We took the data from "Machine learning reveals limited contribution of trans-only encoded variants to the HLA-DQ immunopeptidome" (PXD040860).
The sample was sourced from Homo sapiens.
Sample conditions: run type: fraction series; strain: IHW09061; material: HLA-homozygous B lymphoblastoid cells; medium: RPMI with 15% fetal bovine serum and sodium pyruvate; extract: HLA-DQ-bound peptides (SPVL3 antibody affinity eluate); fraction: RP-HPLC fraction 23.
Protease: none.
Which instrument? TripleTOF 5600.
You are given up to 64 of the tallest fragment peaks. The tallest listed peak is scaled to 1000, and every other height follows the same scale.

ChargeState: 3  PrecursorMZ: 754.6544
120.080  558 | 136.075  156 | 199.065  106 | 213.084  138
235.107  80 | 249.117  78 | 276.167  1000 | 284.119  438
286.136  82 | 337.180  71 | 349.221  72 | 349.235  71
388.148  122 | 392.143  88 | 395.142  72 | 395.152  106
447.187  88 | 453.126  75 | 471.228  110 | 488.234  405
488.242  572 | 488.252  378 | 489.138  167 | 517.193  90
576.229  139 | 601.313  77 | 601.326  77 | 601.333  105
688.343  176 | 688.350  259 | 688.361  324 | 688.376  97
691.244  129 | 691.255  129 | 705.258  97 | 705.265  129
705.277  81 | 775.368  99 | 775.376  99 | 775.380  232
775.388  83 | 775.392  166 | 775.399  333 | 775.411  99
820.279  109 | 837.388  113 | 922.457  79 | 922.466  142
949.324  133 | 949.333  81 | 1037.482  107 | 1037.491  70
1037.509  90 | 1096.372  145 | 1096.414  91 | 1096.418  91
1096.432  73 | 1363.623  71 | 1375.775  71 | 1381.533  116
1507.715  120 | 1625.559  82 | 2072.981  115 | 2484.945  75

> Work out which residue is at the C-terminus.
R, arginine.

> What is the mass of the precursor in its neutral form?
Result 2260.941 Da; calc: (m/z − 1.00728) × 3.

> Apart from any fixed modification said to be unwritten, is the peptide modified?
Negative.

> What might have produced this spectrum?
1. EDPADYEEFEDFSSLPDTR | 99%

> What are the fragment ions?
120.080 immonium F, 136.075 immonium Y, 276.167 y2, 392.143 internal FED, 395.152 b4-H2O, 447.187 internal PADY, 471.228 y4-NH3, 488.242 y4, 576.229 internal PADYE, 601.333 y5, 688.361 y6, 691.255 b6, 705.277 internal PADYEE, 775.392 y7, 922.466 y8, 949.333 b8, 1037.491 y9, 1096.414 b9

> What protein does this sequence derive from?
Ankyrin repeat domain-containing protein 33B (ANKRD33B, A6NCL7), residues 32 to 50.